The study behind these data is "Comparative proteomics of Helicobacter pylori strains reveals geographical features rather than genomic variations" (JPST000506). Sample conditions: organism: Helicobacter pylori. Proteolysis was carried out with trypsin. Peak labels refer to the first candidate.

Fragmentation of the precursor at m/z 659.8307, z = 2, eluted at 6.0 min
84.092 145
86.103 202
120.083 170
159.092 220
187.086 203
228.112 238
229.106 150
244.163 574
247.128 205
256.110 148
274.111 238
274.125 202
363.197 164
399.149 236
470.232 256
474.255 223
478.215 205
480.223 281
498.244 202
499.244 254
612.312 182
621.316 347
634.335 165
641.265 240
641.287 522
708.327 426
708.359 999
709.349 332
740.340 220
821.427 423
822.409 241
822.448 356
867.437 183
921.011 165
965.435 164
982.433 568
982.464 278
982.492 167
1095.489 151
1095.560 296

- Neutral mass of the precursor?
  In daltons, 1317.647, from (m/z − 1.00728) × 2.

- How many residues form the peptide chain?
  It has 11 residues.

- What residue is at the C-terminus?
  K, that is, lysine.

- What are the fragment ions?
  244.163 [y2 +PK] | 474.255 [y4 +TE] | 621.316 [y5 +F] | 708.359 [y6 +S] | 821.427 [y7 +I] | 498.244 [b4] | 480.223 [b4-H2O] | 120.083 [immonium F] | 159.092 [immonium W]

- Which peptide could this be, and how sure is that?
  [Gln->pyro-Glu]-QISWISFTEPK
ID confidence: 0.99

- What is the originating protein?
  Outer membrane protein (EGV97_07695, A0A7Z6UYF7, Helicobacter pylori), residues 388 to 398; it is shared, with other genes numbering 20.

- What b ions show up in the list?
  b4.